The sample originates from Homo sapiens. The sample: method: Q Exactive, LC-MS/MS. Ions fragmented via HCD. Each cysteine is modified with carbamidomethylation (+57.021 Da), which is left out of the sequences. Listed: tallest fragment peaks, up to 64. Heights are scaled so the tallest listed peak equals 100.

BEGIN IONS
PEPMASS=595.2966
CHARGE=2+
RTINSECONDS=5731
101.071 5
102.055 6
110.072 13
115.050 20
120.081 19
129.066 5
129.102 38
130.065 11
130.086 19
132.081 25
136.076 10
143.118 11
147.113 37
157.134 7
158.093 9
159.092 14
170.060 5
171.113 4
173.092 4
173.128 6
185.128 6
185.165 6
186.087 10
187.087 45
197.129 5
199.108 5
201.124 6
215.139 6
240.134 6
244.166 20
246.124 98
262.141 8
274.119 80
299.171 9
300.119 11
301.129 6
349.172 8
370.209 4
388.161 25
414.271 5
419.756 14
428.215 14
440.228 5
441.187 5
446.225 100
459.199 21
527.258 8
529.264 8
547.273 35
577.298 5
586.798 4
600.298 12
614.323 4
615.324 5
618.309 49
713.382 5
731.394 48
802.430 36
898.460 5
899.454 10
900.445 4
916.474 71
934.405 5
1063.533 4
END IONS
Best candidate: SWNALATPSDK
How sure: almost certain
Molecular formula: C52H80N14O18 | Calculated mass: 1188.5775 Da | Bond coverage: 9 of 10 | Protein: Cytoplasmic aconitate hydratase (ACO1, P21399) | Residues: 622-632 | Organism: Homo sapiens | Measured neutral mass: 1188.579 Da | Residues the ladder does not order: S1-W2
Peak identities:
  147.113 y1
  262.141 y2
  349.172 y3
  446.225 y4
  547.273 y5
  618.309 y6
  731.394 y7
  802.430 y8
  916.474 y9
  274.119 b2
  388.161 b3
  459.199 b4
  129.102 y1-H2O
  130.086 y1-NH3
  428.215 y4-H2O
  529.264 y5-H2O
  600.298 y6-H2O
  713.382 y7-H2O
  898.460 y9-H2O
  899.454 y9-NH3
  441.187 b4-H2O
  246.124 a2
  157.134 internal-AL-CO
  158.093 internal-NA-CO
  171.113 internal-TP-CO
  173.092 internal-AT
  185.128 internal-AL
  186.087 internal-NA
  199.108 internal-TP
  299.171 internal-NAL
  300.119 internal-PSD
  301.129 internal-WN
  370.209 internal-NALA
  159.092 immonium W